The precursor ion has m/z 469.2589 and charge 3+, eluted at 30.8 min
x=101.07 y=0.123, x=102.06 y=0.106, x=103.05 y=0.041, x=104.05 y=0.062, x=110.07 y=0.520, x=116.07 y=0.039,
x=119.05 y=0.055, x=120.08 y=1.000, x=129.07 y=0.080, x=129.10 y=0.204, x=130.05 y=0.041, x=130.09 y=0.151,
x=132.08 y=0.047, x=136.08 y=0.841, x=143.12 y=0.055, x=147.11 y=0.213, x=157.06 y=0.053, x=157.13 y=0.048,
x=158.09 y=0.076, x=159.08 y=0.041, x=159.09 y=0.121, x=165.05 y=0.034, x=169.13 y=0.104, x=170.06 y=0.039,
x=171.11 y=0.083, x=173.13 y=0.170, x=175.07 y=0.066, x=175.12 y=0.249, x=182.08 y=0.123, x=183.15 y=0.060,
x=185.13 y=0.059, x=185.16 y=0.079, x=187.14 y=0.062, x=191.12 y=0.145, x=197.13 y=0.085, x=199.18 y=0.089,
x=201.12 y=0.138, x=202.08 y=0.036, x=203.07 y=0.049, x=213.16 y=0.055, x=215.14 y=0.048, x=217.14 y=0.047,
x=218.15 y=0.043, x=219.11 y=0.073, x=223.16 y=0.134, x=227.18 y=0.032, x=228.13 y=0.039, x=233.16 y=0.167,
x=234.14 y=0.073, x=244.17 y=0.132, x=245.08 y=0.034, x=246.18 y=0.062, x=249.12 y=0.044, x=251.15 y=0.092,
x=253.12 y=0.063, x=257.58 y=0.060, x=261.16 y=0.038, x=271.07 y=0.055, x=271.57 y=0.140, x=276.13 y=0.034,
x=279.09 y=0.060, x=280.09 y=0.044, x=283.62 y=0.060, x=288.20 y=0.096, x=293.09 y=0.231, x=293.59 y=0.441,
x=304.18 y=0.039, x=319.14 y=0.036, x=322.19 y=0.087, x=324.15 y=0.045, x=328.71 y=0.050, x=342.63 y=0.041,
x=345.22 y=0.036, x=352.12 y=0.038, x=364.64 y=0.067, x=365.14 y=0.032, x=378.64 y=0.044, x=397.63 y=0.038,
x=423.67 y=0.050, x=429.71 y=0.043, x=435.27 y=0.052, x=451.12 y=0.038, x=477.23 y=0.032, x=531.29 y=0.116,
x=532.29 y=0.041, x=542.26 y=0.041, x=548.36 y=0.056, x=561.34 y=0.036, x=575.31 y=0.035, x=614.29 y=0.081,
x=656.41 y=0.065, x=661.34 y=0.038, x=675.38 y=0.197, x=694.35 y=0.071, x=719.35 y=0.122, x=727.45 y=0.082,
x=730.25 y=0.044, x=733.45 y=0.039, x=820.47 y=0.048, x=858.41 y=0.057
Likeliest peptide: HIAILPFHENSK, 99%
Modified residues: none
Molecular formula: C65H100N18O17
Share of listed intensity explained: 30%
Backbone bonds with an ion: 8 of 11
Neutral mass: 1404.755 Da
Order not shown by the fragments: H1-I2, P6-F7, E9-N10
Assignments:
120.08 imm F
110.07 imm H
147.11 y(1)
129.10 y(1)-H2O
130.09 y(1)-NH3
223.16 a(2)
102.06 imm E
251.15 b(2)
322.19 b(3)
614.29 y(5)
234.14 y(2)
858.41 y(7)
548.36 b(5)
435.27 b(4)
429.71 y(7)++
304.18 b(3)-H2O
477.23 y(4)

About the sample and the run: Digestion of the proteins employed trypsin. The experiment used HCD for fragmentation.